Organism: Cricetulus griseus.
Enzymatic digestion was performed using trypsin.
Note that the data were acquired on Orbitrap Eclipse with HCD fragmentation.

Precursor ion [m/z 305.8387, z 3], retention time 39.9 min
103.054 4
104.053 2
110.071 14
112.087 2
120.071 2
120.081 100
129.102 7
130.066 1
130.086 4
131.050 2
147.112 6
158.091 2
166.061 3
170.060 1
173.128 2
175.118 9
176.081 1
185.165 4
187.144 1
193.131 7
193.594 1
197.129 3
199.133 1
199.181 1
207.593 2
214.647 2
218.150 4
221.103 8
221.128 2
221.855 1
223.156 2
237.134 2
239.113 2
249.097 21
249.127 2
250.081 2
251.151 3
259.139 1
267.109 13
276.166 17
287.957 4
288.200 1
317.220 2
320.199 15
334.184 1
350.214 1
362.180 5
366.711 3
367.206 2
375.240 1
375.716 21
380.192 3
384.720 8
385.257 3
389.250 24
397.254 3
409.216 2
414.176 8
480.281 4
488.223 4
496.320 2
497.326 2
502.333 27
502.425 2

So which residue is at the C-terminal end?
R (arginine).

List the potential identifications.
#1 FEHLLTR	99%

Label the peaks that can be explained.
{"y1": 175.118, "y2": 276.166, "y3": 389.250, "y4": 502.333, "y5(2+)": 320.199, "y6(2+)": 384.720, "b3": 414.176, "b3(2+)": 207.593, "y1-NH3": 158.091, "y2-NH3": 259.139, "y6-H2O(2+)": 375.716, "internal HL-CO": 223.156, "internal EH-CO": 239.113, "internal EH-H2O": 249.097, "internal HL": 251.151, "internal EH": 267.109, "internal EHL-H2O": 362.180, "internal EHL": 380.192, "Imm-H": 110.071, "Imm-R-NH3": 112.087, "Imm-F": 120.081}

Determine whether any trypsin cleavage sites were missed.
Zero missed sites.

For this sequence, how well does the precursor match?
The error is -3.4 ppm relative to the theoretical m/z of 305.8397.

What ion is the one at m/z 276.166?
m/z 276.166 = y2; the last 2 residues (TR), charge 1+.